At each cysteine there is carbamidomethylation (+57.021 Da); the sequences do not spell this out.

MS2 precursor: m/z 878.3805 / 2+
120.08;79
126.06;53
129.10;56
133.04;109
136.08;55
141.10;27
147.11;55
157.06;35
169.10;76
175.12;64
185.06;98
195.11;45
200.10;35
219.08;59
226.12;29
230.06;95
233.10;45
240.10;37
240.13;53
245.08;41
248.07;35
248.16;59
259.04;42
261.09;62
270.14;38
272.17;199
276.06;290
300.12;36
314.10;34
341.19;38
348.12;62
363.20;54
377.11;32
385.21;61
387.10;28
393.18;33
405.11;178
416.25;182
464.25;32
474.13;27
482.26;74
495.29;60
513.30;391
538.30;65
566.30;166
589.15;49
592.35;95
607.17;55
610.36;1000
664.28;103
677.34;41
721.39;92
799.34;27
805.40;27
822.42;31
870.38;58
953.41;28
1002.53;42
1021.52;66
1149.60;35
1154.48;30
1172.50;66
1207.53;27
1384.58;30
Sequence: CDESDFTYQPPPATK (99%)
Mods: only the fixed ones
Calculated mass: 1754.7458 Da
Precursor mass error: +0.4 ppm
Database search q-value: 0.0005
Neutral mass: 1754.746 Da
Order taken from the database: C1-D2, S4-D5, T7-Q9, P12-A13
Labelled peaks:
| m/z | ion |
|---|---|
| 120.08 | immonium F |
| 129.10 | y1-H2O |
| 133.04 | a1 |
| 136.08 | immonium Y |
| 141.10 | internal PA-CO |
| 147.11 | y1 |
| 169.10 | internal PA |
| 195.11 | internal PP |
| 226.12 | internal QP |
| 245.08 | internal DE |
| 248.07 | a2 |
| 248.16 | y2 |
| 270.14 | internal PAT |
| 276.06 | b2 |
| 363.20 | internal PPPA |
| 377.11 | a3 |
| 387.10 | b3-H2O |
| 393.18 | internal TYQ |
| 405.11 | b3 |
| 416.25 | y4 |
| 464.25 | internal PPPAT |
| 474.13 | b4-H2O |
| 495.29 | y5-H2O |
| 513.30 | y5 |
| 589.15 | b5-H2O |
| 592.35 | y6-H2O |
| 607.17 | b5 |
| 610.36 | y6 |
| 721.39 | y7-NH3 |
| 1002.53 | y9 |
| 1149.60 | y10 |

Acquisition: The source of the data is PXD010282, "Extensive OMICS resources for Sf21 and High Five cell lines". The study's record names Spodoptera frugiperda and Trichoplusia ni. Sample conditions: strain: Sf21; material: cells; extract: tryptic peptides, high pH reversed-phase prefractionated; method: MaxQuant Andromeda peak list, HCD FTMS. The proteins were cleaved with trypsin. Charge deconvolution was applied to those fragments whose charge was readable.